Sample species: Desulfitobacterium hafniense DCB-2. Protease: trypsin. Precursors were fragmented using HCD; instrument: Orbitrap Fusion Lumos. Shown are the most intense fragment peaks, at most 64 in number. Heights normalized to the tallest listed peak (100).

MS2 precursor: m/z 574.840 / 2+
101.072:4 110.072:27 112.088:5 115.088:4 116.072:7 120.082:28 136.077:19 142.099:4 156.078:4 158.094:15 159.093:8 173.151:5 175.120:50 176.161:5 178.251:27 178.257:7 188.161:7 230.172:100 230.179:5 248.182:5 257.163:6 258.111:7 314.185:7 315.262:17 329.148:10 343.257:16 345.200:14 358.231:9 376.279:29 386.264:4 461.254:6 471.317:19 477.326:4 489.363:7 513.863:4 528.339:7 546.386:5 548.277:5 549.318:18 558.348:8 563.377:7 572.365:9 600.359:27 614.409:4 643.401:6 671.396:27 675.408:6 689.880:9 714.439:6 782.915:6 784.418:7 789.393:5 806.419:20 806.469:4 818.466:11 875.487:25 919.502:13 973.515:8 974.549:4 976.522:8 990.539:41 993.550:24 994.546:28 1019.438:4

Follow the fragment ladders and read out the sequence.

The precursor at m/z 574.840, charge 2+, has a neutral mass of 1147.665 Da.

The y ladder begins at 19.018 (water plus a proton) and is read from the C-terminus:
y1 175.120: +156.102 = R
y 549.318: +374.198 = an unread stretch
y 806.419: +257.101 = possibly A + W, or C(+57.02) + P, or E + Q (order not shown)
Gap from the last y ion to MH+: 342.25 = L/I with the terminal +229.16

b ions in order from the N-terminus, measured from a proton (1.007):
b1 343.257: +342.250 = L/I with the terminal +229.16
b2 471.317: +128.060 = Q
b3 600.359: +129.042 = E
b4 671.396: +71.037 = A
b5 818.466: +147.070 = F
b6 875.487: +57.021 = G
b7 974.549: +99.062 = V
Last b ion to MH+ minus water: 156.11 = R

Result: (+229.16)-IQEAFGVR, 1147.655 Da (calculated). The mass differences alone cannot distinguish L from I.

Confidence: high
Interpreted peaks:
| m/z | ion |
|---|---|
| 175.12 | y1+ +R |
| 549.32 | y5+ |
| 806.42 | y7+ +QE |
| 343.26 | b1+ +(+229.16)-I |
| 471.32 | b2+ +Q |
| 600.36 | b3+ +E |
| 671.40 | b4+ +A |
| 818.47 | b5+ +F |
| 875.49 | b6+ +G |
| 974.55 | b7+ +V |
| 158.09 | y1-NH3+ |
| 257.16 | y2-NH3+ |
| 314.19 | y3-NH3+ |
| 461.25 | y4-NH3+ |
| 789.39 | y7-NH3+ |
| 315.26 | a1+ |
| 572.37 | a3+ |
| 643.40 | a4+ |
| 329.15 | internal QEA |
| 101.07 | Imm-Q |
| 112.09 | Imm-R-NH3 |
| 120.08 | Imm-F |
| 230.17 | intact tag |